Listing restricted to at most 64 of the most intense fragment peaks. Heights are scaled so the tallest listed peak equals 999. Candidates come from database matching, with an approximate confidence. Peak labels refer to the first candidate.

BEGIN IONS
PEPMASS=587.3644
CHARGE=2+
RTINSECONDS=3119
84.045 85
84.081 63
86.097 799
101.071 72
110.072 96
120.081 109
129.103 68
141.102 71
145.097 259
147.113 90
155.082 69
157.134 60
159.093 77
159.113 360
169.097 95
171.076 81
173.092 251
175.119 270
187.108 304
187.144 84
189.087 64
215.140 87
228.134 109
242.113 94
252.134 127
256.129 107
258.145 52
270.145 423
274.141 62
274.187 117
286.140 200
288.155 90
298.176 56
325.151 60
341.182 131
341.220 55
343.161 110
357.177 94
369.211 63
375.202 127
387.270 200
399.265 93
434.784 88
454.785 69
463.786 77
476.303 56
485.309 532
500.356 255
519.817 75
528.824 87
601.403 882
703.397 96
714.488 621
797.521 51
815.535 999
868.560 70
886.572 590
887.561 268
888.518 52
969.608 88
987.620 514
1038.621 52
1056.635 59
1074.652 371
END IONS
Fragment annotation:
815.535 → y7+
601.403 → y5+
86.097 → L/I immonium
714.488 → y6+
886.572 → y8+
485.309 → y9-H2O++
987.620 → y9+
270.145 → b3-H2O+
1074.652 → y10+
159.113 → a2+
187.108 → b2+
175.119 → y1+
887.561 → y8+ iso1
145.097 → int. TA-CO
500.356 → y4+
173.092 → int. TA
387.270 → y3+
341.182 → b4-H2O+
274.187 → y2+
256.129 → int. TAT-H2O
169.097 → b2-H2O+
399.265 → y7-H2O++
288.155 → b3+
434.784 → y8-H2O++
969.608 → y9-H2O+
215.140 → int. TL
528.824 → y10-H2O++
187.144 → int. TL-CO
171.076 → int. ST-H2O
868.560 → y8-H2O+
155.082 → int. TA-H2O
189.087 → int. ST
274.141 → int. TAT
1056.635 → y10-H2O+
797.521 → y7-H2O+
Peptide matches:
- VSTATLTLLVR (0.99)
Modifications: none
Chemical formula: C52H96N14O16
Error: +1.2 ppm
Bond coverage: 10 of 10
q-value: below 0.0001
Taxon: Photorhabdus laumondii

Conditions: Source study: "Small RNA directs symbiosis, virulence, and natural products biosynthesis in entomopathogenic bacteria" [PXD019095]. The sample originates from Photorhabdus laumondii. The proteins were cleaved with trypsin. The measurements were made on Q Exactive.